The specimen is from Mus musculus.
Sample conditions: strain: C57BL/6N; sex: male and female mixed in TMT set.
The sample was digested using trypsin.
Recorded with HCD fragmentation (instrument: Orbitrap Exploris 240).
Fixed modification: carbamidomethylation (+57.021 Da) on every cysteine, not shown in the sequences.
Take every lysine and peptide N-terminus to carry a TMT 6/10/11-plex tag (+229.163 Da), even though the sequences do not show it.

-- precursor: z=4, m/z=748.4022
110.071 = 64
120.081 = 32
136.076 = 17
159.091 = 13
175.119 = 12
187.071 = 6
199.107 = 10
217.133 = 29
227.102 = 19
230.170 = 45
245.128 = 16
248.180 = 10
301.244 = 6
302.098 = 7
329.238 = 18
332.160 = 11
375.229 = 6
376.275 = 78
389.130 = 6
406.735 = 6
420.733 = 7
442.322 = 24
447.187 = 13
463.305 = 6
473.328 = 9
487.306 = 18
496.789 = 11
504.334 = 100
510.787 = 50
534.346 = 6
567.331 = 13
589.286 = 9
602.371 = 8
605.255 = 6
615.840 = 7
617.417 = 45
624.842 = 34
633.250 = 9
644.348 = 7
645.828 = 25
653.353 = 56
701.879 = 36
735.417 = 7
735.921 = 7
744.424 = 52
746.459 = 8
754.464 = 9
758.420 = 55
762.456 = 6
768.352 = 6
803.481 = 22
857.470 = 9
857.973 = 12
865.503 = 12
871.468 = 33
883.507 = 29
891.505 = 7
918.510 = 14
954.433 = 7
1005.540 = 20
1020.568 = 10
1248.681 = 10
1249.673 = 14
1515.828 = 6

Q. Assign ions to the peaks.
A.
immonium H: 110.07
immonium F: 120.08
int. GE: 187.07
int. PE-CO: 199.11
int. PF-CO: 217.13
int. PE: 227.10
whole tag: 230.17
int. PF: 245.13
a(1): 301.24
int. N(+0.98)GE: 302.10
b(1): 329.24
int. PFS: 332.16
y(1): 376.28
int. SN(+0.98)GE: 389.13
b(2): 442.32
int. PFSN(+0.98): 447.19
y(2)-NH3: 487.31
y(2): 504.33
b(7)++: 510.79
b(8)++: 567.33
b(9)-H2O++: 615.84
y(3): 617.42
b(9)++: 624.84
int. PFSN(+0.98)GE: 633.25
b(10)-H2O++: 644.35
b(10)++: 653.35
b(11)++: 701.88
y(4): 746.46
b(5): 754.46
b(12)++: 758.42
y(5): 803.48
b(6)-H2O: 865.50
b(14)++: 871.47
b(6): 883.51
y(6): 918.51
y(7): 1005.54
b(7): 1020.57
b(9): 1248.68
b(9) isotope: 1249.67
b(12): 1515.83

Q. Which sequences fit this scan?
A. VIPSQEHLDGPLPEPFSN(+0.98)GEIQK - 0.99

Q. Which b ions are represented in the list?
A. b1, b2, b5, b6, b7, b8, b9, b10, b11, b12 and b14.

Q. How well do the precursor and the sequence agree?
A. Using the theoretical m/z of 748.4023, one obtains an error of -0.2 ppm.

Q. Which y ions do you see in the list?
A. y1, y2, y3, y4, y5, y6 and y7.